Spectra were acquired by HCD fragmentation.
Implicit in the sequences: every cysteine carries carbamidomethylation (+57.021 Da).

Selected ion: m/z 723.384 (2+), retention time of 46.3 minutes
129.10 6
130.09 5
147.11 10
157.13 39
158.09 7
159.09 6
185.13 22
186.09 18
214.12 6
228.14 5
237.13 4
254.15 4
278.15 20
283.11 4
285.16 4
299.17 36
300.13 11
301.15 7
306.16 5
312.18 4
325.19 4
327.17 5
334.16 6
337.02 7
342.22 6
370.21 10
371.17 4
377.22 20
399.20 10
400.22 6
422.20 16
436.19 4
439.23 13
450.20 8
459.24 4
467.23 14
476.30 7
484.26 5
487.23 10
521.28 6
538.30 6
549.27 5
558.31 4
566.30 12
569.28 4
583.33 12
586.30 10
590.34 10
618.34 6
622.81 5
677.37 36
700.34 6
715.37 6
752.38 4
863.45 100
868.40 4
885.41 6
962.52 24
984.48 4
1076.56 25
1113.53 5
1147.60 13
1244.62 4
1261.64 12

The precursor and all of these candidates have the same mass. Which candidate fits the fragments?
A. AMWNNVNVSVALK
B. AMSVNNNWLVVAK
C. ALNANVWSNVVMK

Best fit: C
Compare the matched b and y ions: 1 for A, 1 for B and 16 for C.

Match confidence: 99%
Peak assignments: 863.45 is y7+ | 157.13 is a2+ | 299.17 is b3+ | 677.37 is y6+ | 1076.56 is y9+ | 962.52 is y8+ | 185.13 is b2+ | 278.15 is y2+ | 377.22 is y3+ | 186.09 is int NA | 467.23 is b5-NH3+ | 1147.60 is y10+ | 583.33 is b6+ | 1261.64 is y11+ | 566.30 is b6-NH3+ | 300.13 is int NAN | 590.34 is y5+ | 147.11 is y1+ | 399.20 is int NANV | 370.21 is b4+ | 487.23 is int NVWS | 301.15 is int SNV | 158.09 is int NA-CO | 476.30 is y4+ | 129.10 is y1-H2O+ | 214.12 is int NV | 159.09 is Imm-W | 342.22 is a4+ | 130.09 is y1-NH3+ | 228.14 is int LN | 484.26 is b5+ | 622.81 is y11-NH3++ | 1244.62 is y11-NH3+ | 285.16 is int ANV